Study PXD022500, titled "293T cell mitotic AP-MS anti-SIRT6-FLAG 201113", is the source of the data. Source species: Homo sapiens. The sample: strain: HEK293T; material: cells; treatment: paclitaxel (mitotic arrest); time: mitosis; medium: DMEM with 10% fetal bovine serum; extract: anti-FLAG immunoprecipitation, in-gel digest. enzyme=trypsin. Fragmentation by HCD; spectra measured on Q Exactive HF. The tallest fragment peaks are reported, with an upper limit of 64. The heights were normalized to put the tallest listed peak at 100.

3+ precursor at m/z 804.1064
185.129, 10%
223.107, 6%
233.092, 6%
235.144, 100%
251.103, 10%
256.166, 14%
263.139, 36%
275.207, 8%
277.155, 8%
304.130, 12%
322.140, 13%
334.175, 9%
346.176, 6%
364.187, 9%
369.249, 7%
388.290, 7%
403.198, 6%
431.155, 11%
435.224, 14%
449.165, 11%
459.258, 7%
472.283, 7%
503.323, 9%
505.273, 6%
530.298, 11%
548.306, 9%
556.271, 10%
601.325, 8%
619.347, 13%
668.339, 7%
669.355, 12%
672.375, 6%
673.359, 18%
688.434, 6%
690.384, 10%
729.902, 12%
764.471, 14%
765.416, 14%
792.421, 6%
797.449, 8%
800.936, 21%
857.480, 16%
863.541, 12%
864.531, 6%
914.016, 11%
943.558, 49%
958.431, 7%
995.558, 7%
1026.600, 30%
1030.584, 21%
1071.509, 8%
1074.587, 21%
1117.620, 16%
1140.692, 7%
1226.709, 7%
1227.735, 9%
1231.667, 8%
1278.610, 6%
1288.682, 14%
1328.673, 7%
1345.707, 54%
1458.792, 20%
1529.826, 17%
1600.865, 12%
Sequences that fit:
* YVASYLLAALGGNSSPSAK[Carbamidomethyl]DIKK (prob. 85%)
Modifications: carbamidomethylation on K19
Share of listed intensity explained: 76%
Source protein: Large ribosomal subunit protein P2 (RPLP2, P05387)
Protein positions: 3-25
Species: Homo sapiens
Precursor neutral mass: 2409.297 Da
Order taken from the database: Y1-V2, P16-A18
Marked peaks:
185.129, 10% [internal LA]
223.107, 6% [internal SY-28]
233.092, 6% [internal SY-18]
235.144, 100% [a2]
251.103, 10% [internal SY]
256.166, 14% [internal LAA]
263.139, 36% [b2]
275.207, 8% [y2]
277.155, 8% [internal YL]
304.130, 12% [internal ASY-18]
322.140, 13% [internal ASY]
334.175, 9% [b3]
346.176, 6% [internal SYL-18]
364.187, 9% [internal SYL]
369.249, 7% [internal LLAA]
388.290, 7% [y3]
403.198, 6% [b4-18]
431.155, 11% [?]
435.224, 14% [internal ASYL]
449.165, 11% [?]
459.258, 7% [?]
472.283, 7% [y8^2]
503.323, 9% [y4]
505.273, 6% [?]
530.298, 11% [?]
548.306, 9% [?]
556.271, 10% [internal PSAK[Carbamidomethyl]D]
601.325, 8% [?]
619.347, 13% [?]
668.339, 7% [?]
669.355, 12% [internal PSAK[Carbamidomethyl]DI]
672.375, 6% [?]
673.359, 18% [y13^2]
688.434, 6% [y5]
690.384, 10% [?]
729.902, 12% [y14^2]
764.471, 14% [?]
765.416, 14% [y15^2]
792.421, 6% [b7-18]
797.449, 8% [?]
800.936, 21% [y16^2]
857.480, 16% [y17^2]
863.541, 12% [?]
864.531, 6% [?]
914.016, 11% [y18^2]
943.558, 49% [y8]
958.431, 7% [?]
995.558, 7% [y19^2]
1026.600, 30% [?]
1030.584, 21% [y9]
1071.509, 8% [?]
1074.587, 21% [y21^2]
1117.620, 16% [y10]
1140.692, 7% [?]
1226.709, 7% [?]
1227.735, 9% [?]
1231.667, 8% [y11]
1278.610, 6% [?]
1288.682, 14% [y12]
1328.673, 7% [y13-17]
1345.707, 54% [y13]
1458.792, 20% [y14]
1529.826, 17% [y15]
1600.865, 12% [y16]